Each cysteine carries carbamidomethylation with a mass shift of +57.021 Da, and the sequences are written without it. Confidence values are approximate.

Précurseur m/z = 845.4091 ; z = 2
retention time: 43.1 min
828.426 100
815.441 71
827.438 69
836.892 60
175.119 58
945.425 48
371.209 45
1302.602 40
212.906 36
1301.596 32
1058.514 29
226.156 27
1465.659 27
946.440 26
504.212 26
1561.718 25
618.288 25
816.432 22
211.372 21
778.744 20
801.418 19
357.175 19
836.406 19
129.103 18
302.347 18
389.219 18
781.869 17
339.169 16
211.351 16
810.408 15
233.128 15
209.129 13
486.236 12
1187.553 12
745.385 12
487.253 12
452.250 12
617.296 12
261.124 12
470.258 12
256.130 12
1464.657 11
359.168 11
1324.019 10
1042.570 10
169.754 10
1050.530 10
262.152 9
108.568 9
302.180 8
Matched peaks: 175.119 -> y1; 618.288 -> y5; 945.425 -> y8; 1058.514 -> y9; 1187.553 -> y10; 1301.596 -> y11; 1464.657 -> y12; 1561.718 -> y13; 226.156 -> b2; 389.219 -> b3; 745.385 -> b6; 209.129 -> b2-NH3; 371.209 -> b3-H2O; 486.236 -> b4-NH3; 828.426 -> b7-H2O; 836.406 -> p-H2O++; 836.892 -> p-NH3++; 233.128 -> int(PY-CO); 261.124 -> int(PY); 339.169 -> int(NEL-H2O); 357.175 -> int(NEL); 504.212 -> int(PYNE); 617.296 -> int(PYNEL); 1302.602 -> y11 isotope
Candidate: KPYNELTPEEQGER - very high
Modified residues: none | Theoretical neutral mass: 1688.8006 Da | Error: +1.8 ppm | Share of listed intensity explained: 57% | Cleavages seen: 8 of 13 | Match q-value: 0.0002 | Precursor neutral mass: 1688.804 Da

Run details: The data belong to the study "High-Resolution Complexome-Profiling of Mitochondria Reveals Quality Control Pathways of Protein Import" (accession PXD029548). The material is from Saccharomyces cerevisiae. Recorded for this sample: material: isolated mitochondria; extract: digitonin-solubilised protein complexes, blue native gel slice; fraction: gel slice 113. Proteolytic enzyme: trypsin. Tandem mass spectra were obtained on Orbitrap Exploris 480.